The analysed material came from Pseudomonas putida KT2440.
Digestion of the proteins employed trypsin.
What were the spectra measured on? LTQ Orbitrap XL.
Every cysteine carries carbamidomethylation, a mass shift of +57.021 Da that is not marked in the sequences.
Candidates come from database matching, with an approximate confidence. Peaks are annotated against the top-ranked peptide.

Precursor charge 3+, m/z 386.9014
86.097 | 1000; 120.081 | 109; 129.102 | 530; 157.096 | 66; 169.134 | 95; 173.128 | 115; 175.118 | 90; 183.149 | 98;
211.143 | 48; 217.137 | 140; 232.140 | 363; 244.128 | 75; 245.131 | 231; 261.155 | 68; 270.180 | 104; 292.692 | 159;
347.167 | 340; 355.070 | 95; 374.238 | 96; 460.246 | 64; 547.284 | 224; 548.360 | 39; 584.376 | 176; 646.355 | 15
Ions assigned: 86.097: Imm-L/I | 120.081: Imm-F | 129.102: y1-H2O+ | 244.128: b3+ | 261.155: y2+ | 292.692: y5++ | 374.238: y3+ | 584.376: y5+
Likeliest peptide: TAAFALPILNK
Confidence in the match: high, 90%
Modified residues: none
Theoretical neutral mass: 1157.6808 Da
Error: +1.3 ppm
Intensity explained: 51%
Bond coverage: 4 of 10
Protein match: ATP-dependent RNA helicase DeaD (deaD, Q88LR1)
Observed mass: 1157.682 Da